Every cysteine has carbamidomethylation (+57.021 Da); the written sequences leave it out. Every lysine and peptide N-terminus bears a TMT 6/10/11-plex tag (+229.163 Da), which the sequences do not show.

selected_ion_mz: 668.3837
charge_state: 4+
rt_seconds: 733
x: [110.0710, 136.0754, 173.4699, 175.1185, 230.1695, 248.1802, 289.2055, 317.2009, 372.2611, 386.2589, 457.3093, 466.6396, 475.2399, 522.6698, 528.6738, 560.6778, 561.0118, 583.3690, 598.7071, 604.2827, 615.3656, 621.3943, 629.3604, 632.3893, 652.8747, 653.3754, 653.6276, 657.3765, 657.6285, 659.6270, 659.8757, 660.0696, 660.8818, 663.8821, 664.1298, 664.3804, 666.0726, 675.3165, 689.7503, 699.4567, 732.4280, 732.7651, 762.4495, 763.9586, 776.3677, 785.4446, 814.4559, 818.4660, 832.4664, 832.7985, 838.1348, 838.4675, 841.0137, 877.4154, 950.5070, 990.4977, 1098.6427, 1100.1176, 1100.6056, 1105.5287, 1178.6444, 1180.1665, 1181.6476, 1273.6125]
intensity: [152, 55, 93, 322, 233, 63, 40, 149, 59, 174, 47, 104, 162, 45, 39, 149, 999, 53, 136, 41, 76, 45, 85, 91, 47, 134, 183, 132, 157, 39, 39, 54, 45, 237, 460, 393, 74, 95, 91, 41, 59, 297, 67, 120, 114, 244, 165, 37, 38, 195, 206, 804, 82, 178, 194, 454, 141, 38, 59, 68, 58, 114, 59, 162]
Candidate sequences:
- SPKPATKPADITTAEYHR: 99%
Modified residues: only the fixed ones | Intensity explained: 66% | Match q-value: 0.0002 | Protein's organism: Chaetomium thermophilum | Observed mass: 2669.506 Da | Order not shown by the fragments: P2-K3, P4-K7, P8-A9
Annotation: 175.1185 -> y1 | 475.2399 -> y3 | 604.2827 -> y4 | 675.3165 -> y5 | 776.3677 -> y6 | 877.4154 -> y7 | 990.4977 -> y8 | 1105.5287 -> y9 | 1273.6125 -> y11 | 950.5070 -> y15++ | 785.4446 -> y17+++ | 317.2009 -> b1 | 386.2589 -> b3++ | 699.4567 -> b7++ | 466.6396 -> b7+++ | 522.6698 -> b9+++ | 841.0137 -> b10++ | 561.0118 -> b10+++ | 598.7071 -> b11+++ | 632.3893 -> b12+++ | 666.0726 -> b13+++ | 689.7503 -> b14+++ | 1098.6427 -> b15++ | 732.7651 -> b15+++ | 1180.1665 -> b16++ | 832.7985 -> b17+++ | 289.2055 -> a1 | 663.8821 -> precursor-H2O++++ | 664.1298 -> precursor-NH3++++ | 110.0710 -> Imm-H | 136.0754 -> Imm-Y | 230.1695 -> whole tag | 664.3804 -> precursor-NH3++++ isotope

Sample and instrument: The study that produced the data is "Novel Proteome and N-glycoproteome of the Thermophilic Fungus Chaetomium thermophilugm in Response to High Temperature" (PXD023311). The biological source of the sample is Thermochaetoides thermophila. Sample conditions: strain: CGMCC 3.17990; material: mycelium; medium: CCM medium; time: 3 days growth; temperature: 30, 50 and 55 °C mixed in one TMT set; fraction: 14. Proteins were subjected to digestion with trypsin. Mass spectrometer Q Exactive Plus, fragmentation HCD.